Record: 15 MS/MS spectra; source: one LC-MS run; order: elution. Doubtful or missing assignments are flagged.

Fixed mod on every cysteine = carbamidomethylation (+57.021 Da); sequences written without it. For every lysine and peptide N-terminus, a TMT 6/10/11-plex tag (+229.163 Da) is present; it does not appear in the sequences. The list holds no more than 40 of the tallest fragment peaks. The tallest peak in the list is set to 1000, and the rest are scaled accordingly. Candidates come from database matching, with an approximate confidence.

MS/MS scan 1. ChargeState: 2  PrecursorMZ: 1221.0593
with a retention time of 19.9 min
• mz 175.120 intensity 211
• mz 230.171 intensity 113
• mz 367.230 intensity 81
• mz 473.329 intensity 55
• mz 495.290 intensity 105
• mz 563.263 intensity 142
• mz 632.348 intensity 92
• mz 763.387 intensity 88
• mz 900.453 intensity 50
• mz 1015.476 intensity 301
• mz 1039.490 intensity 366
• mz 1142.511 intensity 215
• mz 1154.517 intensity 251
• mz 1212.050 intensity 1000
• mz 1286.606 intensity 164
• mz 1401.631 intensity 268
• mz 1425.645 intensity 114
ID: HQHMHDRDDLYAEQMER with an M+1 precursor - almost certain
Protein's organism: Homo sapiens
Fragment annotation: y1 175.120, y4 563.263, y8 1039.490, y9 1154.517, y11 1425.645, b1 367.230, b2 495.290, b3 632.348, b4 763.387, b5 900.453, b6 1015.476, b8 1286.606, b9 1401.631, p-17(2+) 1212.050, tag ion 230.171

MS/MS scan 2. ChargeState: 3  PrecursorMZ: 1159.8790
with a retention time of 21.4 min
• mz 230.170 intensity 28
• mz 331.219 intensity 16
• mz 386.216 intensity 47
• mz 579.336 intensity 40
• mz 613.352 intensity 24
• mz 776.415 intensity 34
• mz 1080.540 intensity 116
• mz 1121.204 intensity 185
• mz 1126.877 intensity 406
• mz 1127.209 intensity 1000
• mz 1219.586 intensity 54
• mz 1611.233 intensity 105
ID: TGGPAYGPSSDVS(ph)TASETESEKREEPNR with an M+1 precursor - less likely or TGGPAYGPSSDVSTAS(ph)ETESEKREEPNR with an M+1 precursor - less likely or TGGPAYGPSSDVSTASETES(ph)EKREEPNR with an M+1 precursor - less likely or TGGPAYGPSSDVSTASET(ph)ESEKREEPNR with an M+1 precursor - less likely
The site of the modification is ambiguous.
Fragment annotation, taking the likeliest candidate: y3 386.216, y7(2+) 579.336, b1 331.219, b5 613.352, b6 776.415, b11 1219.586, y17-98(2+) 1080.540, p-98(3+) 1126.877, tag ion 230.170, p-98(3+)+i 1127.209

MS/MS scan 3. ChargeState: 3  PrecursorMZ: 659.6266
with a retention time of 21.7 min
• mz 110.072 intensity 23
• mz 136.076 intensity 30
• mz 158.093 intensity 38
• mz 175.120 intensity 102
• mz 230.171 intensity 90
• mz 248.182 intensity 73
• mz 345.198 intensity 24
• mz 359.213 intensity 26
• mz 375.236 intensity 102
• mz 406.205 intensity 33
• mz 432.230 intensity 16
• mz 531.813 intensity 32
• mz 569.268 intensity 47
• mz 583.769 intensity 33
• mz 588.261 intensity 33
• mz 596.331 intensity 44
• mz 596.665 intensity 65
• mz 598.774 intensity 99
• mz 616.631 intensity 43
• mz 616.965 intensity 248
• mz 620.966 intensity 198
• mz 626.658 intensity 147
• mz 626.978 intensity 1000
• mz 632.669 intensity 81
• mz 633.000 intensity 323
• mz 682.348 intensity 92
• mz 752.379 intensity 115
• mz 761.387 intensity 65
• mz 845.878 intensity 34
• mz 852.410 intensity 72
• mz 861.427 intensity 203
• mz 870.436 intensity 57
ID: DSYS(ph)SSRSDLYSSGR with an M+1 precursor - less likely or DSYSSSRS(ph)DLYSSGR with an M+1 precursor - less likely or DSYSS(ph)SRSDLYSSGR with an M+1 precursor - less likely or DSYSSS(ph)RSDLYSSGR with an M+1 precursor - less likely
The site of the modification is ambiguous.
Protein's organism: Homo sapiens
Fragment annotation, taking the likeliest candidate: y1 175.120, y4 406.205, y5 569.268, y6 682.348, b1 345.198, b2 432.230, y1-17 158.093, b9-98(2+) 598.774, imm. Y 136.076, tag ion 230.171

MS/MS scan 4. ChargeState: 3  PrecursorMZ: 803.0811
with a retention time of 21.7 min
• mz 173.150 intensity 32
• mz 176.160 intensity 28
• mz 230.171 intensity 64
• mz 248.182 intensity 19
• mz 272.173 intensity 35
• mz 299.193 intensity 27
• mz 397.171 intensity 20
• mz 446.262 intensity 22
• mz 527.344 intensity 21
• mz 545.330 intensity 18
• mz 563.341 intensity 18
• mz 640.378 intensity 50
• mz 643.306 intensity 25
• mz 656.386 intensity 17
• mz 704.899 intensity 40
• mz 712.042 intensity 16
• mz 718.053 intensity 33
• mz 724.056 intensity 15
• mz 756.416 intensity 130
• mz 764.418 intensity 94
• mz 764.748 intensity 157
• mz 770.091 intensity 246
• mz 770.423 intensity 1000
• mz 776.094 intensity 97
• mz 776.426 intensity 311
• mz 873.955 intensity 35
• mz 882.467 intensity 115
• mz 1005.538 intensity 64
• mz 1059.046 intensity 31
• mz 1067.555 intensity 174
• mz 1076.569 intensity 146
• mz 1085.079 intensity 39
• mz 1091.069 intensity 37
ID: S(ph)FVPEEEKHEERVPR with an M+1 precursor - almost certain
Protein's organism: Homo sapiens
Fragment annotation: y2 272.173, y4 527.344, y5 656.386, y8(2+) 640.378, y9(2+) 704.899, y12(2+) 882.467, y14(2+) 1005.538, b1 397.171, b3 643.306, y12-17(2+) 873.955, b2-98 446.262, b3-98 545.330, p-98(3+) 770.091, tag ion 230.171, p-98(3+)+i 770.423

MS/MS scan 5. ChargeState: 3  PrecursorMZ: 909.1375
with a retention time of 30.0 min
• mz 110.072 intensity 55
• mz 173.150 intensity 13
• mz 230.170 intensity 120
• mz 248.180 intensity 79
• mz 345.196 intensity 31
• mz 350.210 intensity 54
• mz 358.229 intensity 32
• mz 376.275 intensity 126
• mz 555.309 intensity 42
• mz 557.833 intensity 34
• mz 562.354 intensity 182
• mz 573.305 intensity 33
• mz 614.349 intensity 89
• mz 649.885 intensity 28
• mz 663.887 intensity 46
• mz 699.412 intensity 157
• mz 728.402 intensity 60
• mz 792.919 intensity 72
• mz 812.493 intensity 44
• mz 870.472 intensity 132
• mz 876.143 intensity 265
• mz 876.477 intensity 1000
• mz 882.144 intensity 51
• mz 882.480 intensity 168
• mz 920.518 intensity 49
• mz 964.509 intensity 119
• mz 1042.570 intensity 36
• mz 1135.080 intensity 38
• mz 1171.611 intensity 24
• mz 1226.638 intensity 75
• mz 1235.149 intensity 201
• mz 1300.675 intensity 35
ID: QQS(ph)KSNNVEETEIHWK with an M+1 precursor - more likely than not or QQSKS(ph)NNVEETEIHWK with an M+1 precursor - less likely
The site of the modification is ambiguous.
Protein's organism: Homo sapiens
Fragment annotation, taking the likeliest candidate: y1 376.275, y2 562.354, y3 699.412, y3(2+) 350.210, y4 812.493, y8 1300.675, b1 358.229, b3-98 555.309, b7-98(2+) 614.349, b8-98(2+) 663.887, b9-98(2+) 728.402, b10-98(2+) 792.919, b13-98(2+) 964.509, p-98(3+) 876.143, imm. H 110.072, tag ion 230.170, p-98(3+)+i 876.477

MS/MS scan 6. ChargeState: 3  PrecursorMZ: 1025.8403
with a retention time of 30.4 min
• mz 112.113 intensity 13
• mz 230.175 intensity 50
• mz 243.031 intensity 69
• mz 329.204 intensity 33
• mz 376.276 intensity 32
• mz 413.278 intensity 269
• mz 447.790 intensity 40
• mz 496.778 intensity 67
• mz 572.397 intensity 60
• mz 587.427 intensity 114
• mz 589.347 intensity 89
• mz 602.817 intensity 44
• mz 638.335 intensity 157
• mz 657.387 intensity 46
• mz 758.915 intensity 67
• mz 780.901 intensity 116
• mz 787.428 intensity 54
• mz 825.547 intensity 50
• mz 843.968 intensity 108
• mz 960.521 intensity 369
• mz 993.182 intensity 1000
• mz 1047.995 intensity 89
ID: KPES(ph)PYGNLCDAPDS(ph)PRPVK with an M+1 precursor - highly likely
Protein's organism: Homo sapiens
Fragment annotation: y1 376.276, y3 572.397, y5 825.547, y5(2+) 413.278, y6(2+) 496.778, y8(2+) 602.817, y9(2+) 638.335, y16(2+) 1047.995, b1 587.427, y6-98(2+) 447.790, y9-98(2+) 589.347

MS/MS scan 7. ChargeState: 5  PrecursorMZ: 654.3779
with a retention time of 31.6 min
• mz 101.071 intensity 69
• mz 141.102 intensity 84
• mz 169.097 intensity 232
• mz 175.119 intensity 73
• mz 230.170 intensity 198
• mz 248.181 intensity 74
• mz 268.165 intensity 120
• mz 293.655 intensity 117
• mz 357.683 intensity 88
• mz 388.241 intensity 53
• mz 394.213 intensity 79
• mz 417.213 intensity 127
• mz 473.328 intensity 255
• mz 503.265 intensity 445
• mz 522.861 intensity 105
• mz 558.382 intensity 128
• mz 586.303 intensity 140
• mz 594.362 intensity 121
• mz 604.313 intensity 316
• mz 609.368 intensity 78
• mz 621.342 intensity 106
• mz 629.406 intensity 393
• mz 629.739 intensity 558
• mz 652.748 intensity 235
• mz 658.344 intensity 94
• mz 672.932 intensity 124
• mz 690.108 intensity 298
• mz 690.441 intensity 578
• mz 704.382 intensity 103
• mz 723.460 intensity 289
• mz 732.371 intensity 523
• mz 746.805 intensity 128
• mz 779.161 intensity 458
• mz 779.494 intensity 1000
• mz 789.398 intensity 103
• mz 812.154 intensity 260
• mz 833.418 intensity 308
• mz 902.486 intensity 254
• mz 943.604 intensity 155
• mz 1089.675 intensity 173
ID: GTDTQTPAVLS(ph)PSKTQATLKPK with an M+2 precursor - highly likely
Protein's organism: Homo sapiens
Fragment annotation: y2 473.328, y5(2+) 522.861, y6(2+) 558.382, y8(2+) 672.932, y11(2+) 943.604, y11(3+) 629.406, b2 388.241, b3 503.265, b4 604.313, b5 732.371, b6 833.418, b4-18 586.303, PAV internal 268.165, imm. Q 101.071, tag ion 230.170, y11(3+)+i 629.739

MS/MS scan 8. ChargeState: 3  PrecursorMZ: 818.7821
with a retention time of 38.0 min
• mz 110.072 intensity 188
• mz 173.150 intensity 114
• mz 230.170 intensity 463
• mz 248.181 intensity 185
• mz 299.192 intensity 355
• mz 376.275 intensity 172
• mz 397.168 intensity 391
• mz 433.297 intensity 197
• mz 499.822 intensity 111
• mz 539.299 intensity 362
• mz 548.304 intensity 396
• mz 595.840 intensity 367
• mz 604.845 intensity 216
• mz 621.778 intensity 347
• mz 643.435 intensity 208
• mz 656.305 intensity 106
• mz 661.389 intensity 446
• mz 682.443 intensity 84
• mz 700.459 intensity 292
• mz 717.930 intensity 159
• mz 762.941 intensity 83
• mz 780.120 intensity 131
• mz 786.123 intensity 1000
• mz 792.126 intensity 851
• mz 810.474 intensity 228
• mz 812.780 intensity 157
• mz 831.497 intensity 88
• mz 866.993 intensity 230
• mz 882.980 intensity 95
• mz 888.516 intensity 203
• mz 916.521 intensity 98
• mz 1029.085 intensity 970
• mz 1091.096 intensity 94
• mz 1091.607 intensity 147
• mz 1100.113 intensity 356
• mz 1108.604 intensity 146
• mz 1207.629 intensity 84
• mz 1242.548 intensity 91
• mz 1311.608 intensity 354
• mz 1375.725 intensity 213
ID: S(ph)PQVKPASTMGMGPLGK with an M+1 precursor - almost certain
Protein's organism: Homo sapiens
Fragment annotation: y1 376.275, y2 433.297, y4 643.435, y5 700.459, y6 831.497, y7 888.516, y10 1207.629, y12 1375.725, y13(2+) 866.993, y14(2+) 916.521, y16(2+) 1029.085, b1 397.168, b11-98(2+) 762.941, p-17(3+) 812.780, PQVK internal 682.443, tag ion 230.170

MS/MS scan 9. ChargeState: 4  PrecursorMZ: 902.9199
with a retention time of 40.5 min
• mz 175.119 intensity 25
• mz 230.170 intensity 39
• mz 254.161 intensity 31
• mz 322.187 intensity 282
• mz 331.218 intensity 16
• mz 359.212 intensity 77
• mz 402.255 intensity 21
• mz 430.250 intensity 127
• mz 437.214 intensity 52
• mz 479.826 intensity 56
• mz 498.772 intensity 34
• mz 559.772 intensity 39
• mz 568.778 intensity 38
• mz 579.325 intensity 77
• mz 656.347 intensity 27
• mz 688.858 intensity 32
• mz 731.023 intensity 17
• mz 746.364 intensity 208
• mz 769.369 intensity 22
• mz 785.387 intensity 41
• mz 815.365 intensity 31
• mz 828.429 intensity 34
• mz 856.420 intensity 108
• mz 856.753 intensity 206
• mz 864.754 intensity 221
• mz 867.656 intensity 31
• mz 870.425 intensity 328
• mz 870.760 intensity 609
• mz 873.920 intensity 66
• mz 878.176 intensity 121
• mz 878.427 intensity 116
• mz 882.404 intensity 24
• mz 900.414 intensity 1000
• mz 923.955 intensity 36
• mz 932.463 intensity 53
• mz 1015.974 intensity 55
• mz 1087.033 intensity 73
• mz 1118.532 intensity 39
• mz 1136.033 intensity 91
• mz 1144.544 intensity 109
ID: EAPEEDPRLPDNFRPPGEDFRS(ph)PPDDFR with an M+2 precursor - highly likely
Protein's organism: Homo sapiens
Fragment annotation: y1 175.119, y2 322.187, y3 437.214, b1 359.212, b2 430.250, b4 656.347, b5 785.387, b6 900.414, b13(2+) 870.425, y7-98 815.365, y9-98 1118.532, y9-98(2+) 559.772, y17-98(2+) 1015.974, b6-18 882.404, b8-17(2+) 568.778, a1 331.218, a2 402.255, PR internal 254.161, PRLPD internal 579.325, tag ion 230.170

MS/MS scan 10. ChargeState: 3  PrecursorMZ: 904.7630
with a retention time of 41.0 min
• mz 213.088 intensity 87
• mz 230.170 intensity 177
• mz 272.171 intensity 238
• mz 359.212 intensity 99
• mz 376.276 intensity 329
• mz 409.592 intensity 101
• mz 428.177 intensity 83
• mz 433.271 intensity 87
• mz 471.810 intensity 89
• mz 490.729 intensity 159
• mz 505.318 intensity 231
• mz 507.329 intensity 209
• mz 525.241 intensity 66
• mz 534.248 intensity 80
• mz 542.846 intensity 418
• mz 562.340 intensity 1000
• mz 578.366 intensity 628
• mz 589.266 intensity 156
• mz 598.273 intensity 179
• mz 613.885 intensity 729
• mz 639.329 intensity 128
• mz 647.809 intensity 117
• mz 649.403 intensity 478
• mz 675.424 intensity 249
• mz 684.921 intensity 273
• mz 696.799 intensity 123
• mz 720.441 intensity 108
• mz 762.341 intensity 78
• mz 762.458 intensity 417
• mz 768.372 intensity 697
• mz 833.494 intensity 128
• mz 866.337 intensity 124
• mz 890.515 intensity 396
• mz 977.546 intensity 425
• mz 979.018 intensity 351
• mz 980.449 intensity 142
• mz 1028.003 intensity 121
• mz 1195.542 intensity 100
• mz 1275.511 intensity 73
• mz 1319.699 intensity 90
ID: EGPGS(ph)EPDSQVDGGLSGASLGEK with an M+1 precursor - almost certain
Protein's organism: Homo sapiens
Fragment annotation: y1 376.276, y2 505.318, y3 562.340, y4 675.424, y5 762.458, y6 833.494, y7 890.515, y8 977.546, y12 1319.699, b1 359.212, b5-98 639.329, b6-98 768.372, b8-98 980.449, b10-98 1195.542, b10-18 1275.511, PD internal 213.088, PDSQ internal 428.177, tag ion 230.170

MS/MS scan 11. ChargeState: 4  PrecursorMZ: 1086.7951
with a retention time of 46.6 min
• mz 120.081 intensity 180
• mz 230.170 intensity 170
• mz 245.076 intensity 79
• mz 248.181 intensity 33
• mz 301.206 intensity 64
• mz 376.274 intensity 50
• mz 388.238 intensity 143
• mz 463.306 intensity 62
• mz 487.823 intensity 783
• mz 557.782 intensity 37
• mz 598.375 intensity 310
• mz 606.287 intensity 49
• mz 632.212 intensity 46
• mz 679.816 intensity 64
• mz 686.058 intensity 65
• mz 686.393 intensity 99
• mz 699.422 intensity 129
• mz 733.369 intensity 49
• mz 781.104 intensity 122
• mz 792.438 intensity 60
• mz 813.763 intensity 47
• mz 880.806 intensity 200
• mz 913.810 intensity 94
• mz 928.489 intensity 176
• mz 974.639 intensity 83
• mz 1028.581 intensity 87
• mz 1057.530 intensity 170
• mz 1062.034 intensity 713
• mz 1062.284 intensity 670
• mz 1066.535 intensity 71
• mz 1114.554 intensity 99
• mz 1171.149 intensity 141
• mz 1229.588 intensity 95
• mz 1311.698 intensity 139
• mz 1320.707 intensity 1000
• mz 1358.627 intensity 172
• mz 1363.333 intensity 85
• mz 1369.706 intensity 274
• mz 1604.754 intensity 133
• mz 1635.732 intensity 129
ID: ASPITNDGEDEFVPSDGLDKDEYTFS(ph)PGKSK with an M+2 precursor - highly likely or ASPITNDGEDEFVPSDGLDKDEYT(ph)FSPGKSK with an M+2 precursor - less likely
The site of the modification is ambiguous.
Protein's organism: Homo sapiens
Fragment annotation, taking the likeliest candidate: y1 376.274, y2 463.306, y5 974.639, y5(2+) 487.823, y15(3+) 813.763, y18(2+) 1369.706, b1 301.206, b2 388.238, b4 598.375, b5 699.422, b7 928.489, b9 1114.554, b10 1229.588, b11 1358.627, b13 1604.754, y10-98(2+) 792.438, y12-98(2+) 1028.581, y15-98(2+) 1171.149, y18-98(2+) 1320.707, ED internal 245.076, imm. F 120.081, tag ion 230.170

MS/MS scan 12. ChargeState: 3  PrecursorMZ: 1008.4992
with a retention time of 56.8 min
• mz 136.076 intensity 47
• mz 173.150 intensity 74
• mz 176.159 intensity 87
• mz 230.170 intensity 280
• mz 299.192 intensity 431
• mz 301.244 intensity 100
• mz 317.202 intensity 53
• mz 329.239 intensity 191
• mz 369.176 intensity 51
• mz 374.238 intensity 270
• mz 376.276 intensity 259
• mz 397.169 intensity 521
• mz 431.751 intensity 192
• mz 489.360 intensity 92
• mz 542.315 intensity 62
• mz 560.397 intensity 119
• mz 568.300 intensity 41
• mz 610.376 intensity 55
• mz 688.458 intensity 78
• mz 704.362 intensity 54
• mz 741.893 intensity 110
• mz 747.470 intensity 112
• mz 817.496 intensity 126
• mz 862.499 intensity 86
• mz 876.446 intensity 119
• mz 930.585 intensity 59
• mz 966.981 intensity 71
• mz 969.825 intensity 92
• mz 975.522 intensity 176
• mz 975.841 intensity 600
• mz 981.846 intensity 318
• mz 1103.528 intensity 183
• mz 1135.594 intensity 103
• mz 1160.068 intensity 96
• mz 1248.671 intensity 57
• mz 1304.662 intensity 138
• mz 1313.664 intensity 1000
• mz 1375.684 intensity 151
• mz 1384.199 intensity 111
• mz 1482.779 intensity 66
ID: S(ph)PPLIGSESAYESFLSADDKASGR with an M+1 precursor - highly likely
Protein's organism: Homo sapiens
Fragment annotation: y5 747.470, y5(2+) 374.238, y6 862.499, y6(2+) 431.751, y9 1135.594, y9(2+) 568.300, y10 1248.671, y12 1482.779, y12(2+) 741.893, y16(2+) 966.981, y19(2+) 1103.528, y20(2+) 1160.068, y23(2+) 1313.664, b1 397.169, b4 704.362, y23-18(2+) 1304.662, a1 369.176, imm. Y 136.076, tag ion 230.170

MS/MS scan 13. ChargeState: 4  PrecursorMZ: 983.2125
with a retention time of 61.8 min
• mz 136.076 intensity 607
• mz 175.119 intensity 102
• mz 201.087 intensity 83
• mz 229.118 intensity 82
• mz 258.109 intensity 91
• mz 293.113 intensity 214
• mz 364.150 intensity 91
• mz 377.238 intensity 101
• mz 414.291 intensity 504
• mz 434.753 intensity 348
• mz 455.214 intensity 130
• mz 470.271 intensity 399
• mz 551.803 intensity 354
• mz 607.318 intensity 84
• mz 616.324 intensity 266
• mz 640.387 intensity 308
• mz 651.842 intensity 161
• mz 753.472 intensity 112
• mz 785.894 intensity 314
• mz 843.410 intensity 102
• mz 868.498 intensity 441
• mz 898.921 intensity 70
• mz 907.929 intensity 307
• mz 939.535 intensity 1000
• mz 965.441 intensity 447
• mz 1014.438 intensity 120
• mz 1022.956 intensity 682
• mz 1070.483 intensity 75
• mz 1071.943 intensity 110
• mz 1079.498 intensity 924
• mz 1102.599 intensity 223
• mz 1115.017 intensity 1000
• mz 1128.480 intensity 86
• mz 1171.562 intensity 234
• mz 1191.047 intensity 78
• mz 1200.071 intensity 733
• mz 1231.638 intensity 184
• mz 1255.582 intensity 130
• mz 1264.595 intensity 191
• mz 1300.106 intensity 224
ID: AIPELDAYEAEGLALDDEDVEELTAS(ph)QREAAER with an M+2 precursor - about even or AIPELDAYEAEGLALDDEDVEELT(ph)ASQREAAER with an M+2 precursor - less likely
The site of the modification is ambiguous.
Protein's organism: Homo sapiens
Fragment annotation, taking the likeliest candidate: y1 175.119, y17(2+) 1014.438, y18(2+) 1071.943, y19(2+) 1128.480, b2 414.291, b4 640.387, b5 753.472, b6 868.498, b7 939.535, b8 1102.599, b9 1231.638, y11-98(2+) 607.318, y14-98(2+) 785.894, y15-98(2+) 843.410, y16-98(2+) 907.929, y17-98(2+) 965.441, y18-98(2+) 1022.956, y19-98(2+) 1079.498, y20-98(2+) 1115.017, y21-98(2+) 1171.562, y22-98(2+) 1200.071, y23-98(2+) 1264.595, y24-98(2+) 1300.106, EA internal 201.087, LD internal 229.118, AEG internal 258.109, YE internal 293.113, AYE internal 364.150, PELD internal 455.214, imm. Y 136.076

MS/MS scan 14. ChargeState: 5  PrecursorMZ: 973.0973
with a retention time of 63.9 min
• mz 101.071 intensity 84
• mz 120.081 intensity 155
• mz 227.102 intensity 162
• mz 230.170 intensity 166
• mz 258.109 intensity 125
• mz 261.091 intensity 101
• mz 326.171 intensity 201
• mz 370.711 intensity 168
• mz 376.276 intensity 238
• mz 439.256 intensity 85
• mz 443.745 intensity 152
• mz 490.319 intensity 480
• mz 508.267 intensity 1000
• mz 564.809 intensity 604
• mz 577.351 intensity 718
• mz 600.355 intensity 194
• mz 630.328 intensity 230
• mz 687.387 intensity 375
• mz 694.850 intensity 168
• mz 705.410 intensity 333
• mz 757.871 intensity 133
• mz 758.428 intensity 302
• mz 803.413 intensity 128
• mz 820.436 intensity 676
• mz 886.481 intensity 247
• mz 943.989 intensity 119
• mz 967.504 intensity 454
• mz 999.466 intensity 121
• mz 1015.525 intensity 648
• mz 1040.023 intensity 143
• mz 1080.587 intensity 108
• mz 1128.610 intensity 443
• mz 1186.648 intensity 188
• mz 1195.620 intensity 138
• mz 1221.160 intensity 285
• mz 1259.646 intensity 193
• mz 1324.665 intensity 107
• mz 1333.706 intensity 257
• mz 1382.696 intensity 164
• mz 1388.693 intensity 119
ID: EQLSAQELMES(ph)GLQIQKSP(ox)EPEVLSTQEDLFDQSNK with an M+2 precursor - more likely than not or EQLSAQELMES(ph)GLQIQKSPEP(ox)EVLSTQEDLFDQSNK with an M+2 precursor - less likely
The site of the modification is ambiguous.
Protein's organism: Homo sapiens
Fragment annotation, taking the likeliest candidate: y1 376.276, y2 490.319, y3 577.351, y4 705.410, y5 820.436, y6 967.504, y7 1080.587, y8 1195.620, y9 1324.665, y16(2+) 1040.023, b3 600.355, b4 687.387, b5 758.428, b6 886.481, b7 1015.525, b8 1128.610, b9 1259.646, b10 1388.693, y5-17 803.413, b18-98(2+) 1221.160, EP internal 227.102, QE internal 258.109, ME internal 261.091, PEV internal 326.171, PEVL internal 439.256, imm. Q 101.071, imm. F 120.081, tag ion 230.170

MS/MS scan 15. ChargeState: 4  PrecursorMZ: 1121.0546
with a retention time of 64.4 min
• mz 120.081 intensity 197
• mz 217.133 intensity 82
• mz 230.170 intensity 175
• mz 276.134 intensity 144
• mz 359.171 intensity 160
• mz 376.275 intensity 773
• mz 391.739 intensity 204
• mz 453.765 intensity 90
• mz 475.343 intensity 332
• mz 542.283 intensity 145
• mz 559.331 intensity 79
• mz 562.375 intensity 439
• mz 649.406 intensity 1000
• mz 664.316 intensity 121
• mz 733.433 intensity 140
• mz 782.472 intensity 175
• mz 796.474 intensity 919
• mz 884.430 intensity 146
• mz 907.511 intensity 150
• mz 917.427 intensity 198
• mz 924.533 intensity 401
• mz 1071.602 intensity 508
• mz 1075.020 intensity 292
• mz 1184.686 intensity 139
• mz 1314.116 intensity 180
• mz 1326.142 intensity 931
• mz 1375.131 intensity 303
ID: RIVS(ph)DGEDEDDSFKDTSSINPFNTSLFQFSSVK with an M+2 precursor - highly likely
Protein's organism: Homo sapiens
Fragment annotation: y1 376.275, y2 475.343, y3 562.375, y4 649.406, y5 796.474, y6 924.533, y7 1071.602, y8 1184.686, b20(2+) 1375.131, y6-17 907.511, y6-18(2+) 453.765, b5-98 782.472, b5-98(2+) 391.739, b8-98(2+) 542.283, b10-98(2+) 664.316, b15-98(2+) 1075.020, b20-98(2+) 1326.142, FQ internal 276.134, NPF internal 359.171, imm. F 120.081, tag ion 230.170

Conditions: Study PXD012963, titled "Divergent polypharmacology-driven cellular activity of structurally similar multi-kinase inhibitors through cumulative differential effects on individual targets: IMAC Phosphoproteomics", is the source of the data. Sample species: Homo sapiens. The study compares two structurally related multi-kinase inhibitors, foretinib and cabozantinib, in lung cancer cells to explain their different anticancer activity. This dataset holds IMAC phosphoproteomics of H1155 cells treated with either drug or DMSO in duplicate, with all six samples combined in one TMT 6-plex pool and split into fractions. Recorded for this sample: strain: NCI-H1155; material: cells; health: lung cancer cell line; dose: 1 µM; time: 3 h; extract: IMAC phosphopeptide enrichment; tmt channels: DMSO vehicle, foretinib, cabozantinib (duplicates each). Enzymatic digestion was performed using trypsin. Analysis was carried out on Q Exactive.